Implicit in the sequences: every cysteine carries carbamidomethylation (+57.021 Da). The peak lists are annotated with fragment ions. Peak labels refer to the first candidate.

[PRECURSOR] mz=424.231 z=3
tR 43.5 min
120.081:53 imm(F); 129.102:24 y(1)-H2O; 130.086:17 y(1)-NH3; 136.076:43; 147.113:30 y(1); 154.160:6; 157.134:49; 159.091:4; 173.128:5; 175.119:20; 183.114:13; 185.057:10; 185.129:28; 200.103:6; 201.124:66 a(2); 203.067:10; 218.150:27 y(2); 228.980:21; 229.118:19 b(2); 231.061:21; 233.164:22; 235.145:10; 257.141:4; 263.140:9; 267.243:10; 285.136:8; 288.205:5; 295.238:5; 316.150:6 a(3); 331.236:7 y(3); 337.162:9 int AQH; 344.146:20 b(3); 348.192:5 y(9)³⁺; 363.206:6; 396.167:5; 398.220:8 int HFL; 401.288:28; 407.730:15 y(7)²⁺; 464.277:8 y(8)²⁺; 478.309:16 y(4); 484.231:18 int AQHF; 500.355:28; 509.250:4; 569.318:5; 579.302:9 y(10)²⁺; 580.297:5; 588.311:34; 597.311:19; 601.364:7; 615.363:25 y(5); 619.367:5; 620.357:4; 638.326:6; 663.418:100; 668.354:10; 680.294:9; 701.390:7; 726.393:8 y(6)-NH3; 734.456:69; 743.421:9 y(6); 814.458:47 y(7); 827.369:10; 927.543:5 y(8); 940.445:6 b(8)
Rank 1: IDDIAQHFLAK
Estimated probability: 99%
Elemental formula: C58H91N15O17 | Share of listed intensity explained: 41% | Backbone bonds with an ion: 10 of 10 | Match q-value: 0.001 | Order not shown by the fragments: none

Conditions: Sample conditions: organism: Metallosphaera javensis; material: whole cells; treatment: none (host monoculture). Digestion: trypsin. MS2 spectra: HCD, acquired on Orbitrap Exploris 480.